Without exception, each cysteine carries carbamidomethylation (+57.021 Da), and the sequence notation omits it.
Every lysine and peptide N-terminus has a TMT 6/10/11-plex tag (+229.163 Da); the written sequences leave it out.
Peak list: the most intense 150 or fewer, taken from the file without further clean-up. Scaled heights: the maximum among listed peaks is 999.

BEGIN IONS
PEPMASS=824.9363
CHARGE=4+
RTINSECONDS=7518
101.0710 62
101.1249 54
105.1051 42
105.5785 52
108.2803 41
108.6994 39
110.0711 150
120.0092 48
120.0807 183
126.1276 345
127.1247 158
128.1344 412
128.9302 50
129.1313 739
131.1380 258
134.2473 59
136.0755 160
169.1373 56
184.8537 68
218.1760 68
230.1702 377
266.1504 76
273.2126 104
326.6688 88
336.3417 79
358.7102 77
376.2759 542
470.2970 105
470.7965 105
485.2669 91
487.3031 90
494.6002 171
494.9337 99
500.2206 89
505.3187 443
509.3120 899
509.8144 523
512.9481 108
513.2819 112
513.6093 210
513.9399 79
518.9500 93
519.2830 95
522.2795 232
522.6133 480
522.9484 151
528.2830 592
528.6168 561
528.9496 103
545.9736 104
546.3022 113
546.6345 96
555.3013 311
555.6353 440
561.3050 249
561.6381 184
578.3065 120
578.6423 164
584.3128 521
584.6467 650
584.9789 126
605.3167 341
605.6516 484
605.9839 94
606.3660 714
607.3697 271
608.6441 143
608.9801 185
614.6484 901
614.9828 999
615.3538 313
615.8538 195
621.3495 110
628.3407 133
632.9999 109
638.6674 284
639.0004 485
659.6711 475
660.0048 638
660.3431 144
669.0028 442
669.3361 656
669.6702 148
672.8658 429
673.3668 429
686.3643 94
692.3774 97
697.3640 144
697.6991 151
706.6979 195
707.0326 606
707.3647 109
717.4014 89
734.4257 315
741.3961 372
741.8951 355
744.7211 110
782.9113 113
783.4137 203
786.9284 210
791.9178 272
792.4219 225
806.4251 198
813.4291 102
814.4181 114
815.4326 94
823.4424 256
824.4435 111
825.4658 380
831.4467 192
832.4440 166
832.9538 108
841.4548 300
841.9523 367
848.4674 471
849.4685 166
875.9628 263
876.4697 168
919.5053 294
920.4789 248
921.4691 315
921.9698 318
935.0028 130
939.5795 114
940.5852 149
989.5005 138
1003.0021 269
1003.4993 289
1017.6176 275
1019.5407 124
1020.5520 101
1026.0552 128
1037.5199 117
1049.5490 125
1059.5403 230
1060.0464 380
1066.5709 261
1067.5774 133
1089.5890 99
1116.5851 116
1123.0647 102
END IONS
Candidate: AIMKDPDDHTVCYLLFANQTEK
ID confidence: confident
Molecular formula: C138[13C]12H237N32[15N]3O43S2
Calculated mass: 3295.7190 Da
Mass error: -0.9 ppm
Backbone bonds with an ion: 16 of 21
Protein's organism: Felis catus
Order not fixed by the main ion series: A1-D5, P6-D7
Peak labels: 101.0710: imm Q, 110.0711: imm H, 120.0807: imm F, 126.1276: reporter, 127.1247: reporter, 128.1344: reporter, 129.1313: reporter, 131.1380: reporter, 136.0755: imm Y, 230.1702: intact tag, 273.2126: a1, 358.7102: y4-H2O 2+, 376.2759: y1, 487.3031: y2-H2O, 494.6002: b9 3+, 494.9337: b9 3+ M+1, 505.3187: y2, 509.3120: b5 2+, 509.8144: b5 2+ M+1, 528.2830: b10 3+, 528.6168: b10 3+ M+1, 528.9496: b10 3+ M+2, 561.3050: b11 3+, 561.6381: b11 3+ M+1, 606.3660: y3, 607.3697: y3 M+1, 614.6484: b12 3+, 614.9828: b12 3+ M+1, 615.3538: b7 2+, 615.8538: b7 2+ M+1, 669.0028: b13 3+, 669.3361: b13 3+ M+1, 669.6702: b13 3+ M+2, 672.8658: b8 2+, 673.3668: b8 2+ M+1, 706.6979: b14 3+, 717.4014: y4-NH3, 734.4257: y4, 741.3961: b9 2+, 741.8951: b9 2+ M+1, 782.9113: b10-H2O 2+, 783.4137: b10-NH3 2+, 791.9178: b10 2+, 792.4219: b10 2+ M+1, 831.4467: y5-NH3, 832.4440: y5-NH3 M+1, 841.4548: b11 2+, 841.9523: b11 2+ M+1, 848.4674: y5, 849.4685: y5 M+1, 919.5053: y6, 921.4691: b12 2+, 921.9698: b12 2+ M+1, 1003.0021: b13 2+, 1003.4993: b13 2+ M+1, 1017.6176: b5, 1049.5490: y7-NH3, 1059.5403: b14 2+, 1060.0464: b14 2+ M+1, 1066.5709: y7, 1067.5774: y7 M+1

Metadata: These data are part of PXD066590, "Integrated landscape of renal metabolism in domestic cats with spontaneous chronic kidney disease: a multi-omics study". The sample material stems from Felis catus. Sample details: material: kidney medulla. Peptides were produced with trypsin as the protease. The experiment used Orbitrap Fusion Lumos as its mass spectrometer.